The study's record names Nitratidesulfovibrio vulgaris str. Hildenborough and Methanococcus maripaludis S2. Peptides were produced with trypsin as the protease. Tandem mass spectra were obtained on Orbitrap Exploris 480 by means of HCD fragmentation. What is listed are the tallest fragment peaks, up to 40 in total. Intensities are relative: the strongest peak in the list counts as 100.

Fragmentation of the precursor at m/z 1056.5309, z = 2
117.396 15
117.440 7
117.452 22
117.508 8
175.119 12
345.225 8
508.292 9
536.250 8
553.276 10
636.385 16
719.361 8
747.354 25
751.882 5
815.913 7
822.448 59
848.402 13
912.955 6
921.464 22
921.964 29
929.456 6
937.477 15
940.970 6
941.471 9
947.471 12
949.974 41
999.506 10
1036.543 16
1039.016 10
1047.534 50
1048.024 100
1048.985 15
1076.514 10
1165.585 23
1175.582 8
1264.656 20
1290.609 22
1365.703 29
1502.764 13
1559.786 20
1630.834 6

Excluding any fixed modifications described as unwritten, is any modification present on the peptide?
No, nothing to report.

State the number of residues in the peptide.
The peptide has 21 residues.

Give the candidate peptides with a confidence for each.
GGVGPNAGHTVEVDGEKYGIR [very strong, 99%]

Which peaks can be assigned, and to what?
175.12 y1, 345.23 y3, 508.29 y4, 636.39 y5, 822.45 y7, 937.48 y8, 1036.54 y9, 1165.59 y10, 1264.66 y11, 1365.70 y12, 1502.76 y13, 751.88 y13++, 1559.79 y14, 1630.83 y15, 815.91 y15++, 921.46 y17++, 949.97 y18++, 999.51 y19++, 553.28 b7, 747.35 b9, 848.40 b10, 947.47 b11, 1076.51 b12, 1175.58 b13, 1290.61 b14, 912.96 y17-NH3++, 940.97 y18-H2O++, 536.25 b7-NH3, 929.46 b11-H2O, 719.36 a9, 1048.02 p-NH3++, 921.96 y17++ M+1, 941.47 y18-H2O++ M+1

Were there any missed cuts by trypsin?
Cleavage did not occur after K17; the total is 1.

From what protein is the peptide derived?
Adenylosuccinate synthetase (purA, Q6LXC0, Methanococcus maripaludis), residues 35 to 55.

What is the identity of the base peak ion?
m/z 1048.024 is due to p-NH3++, that is, the whole peptide after loss of ammonia.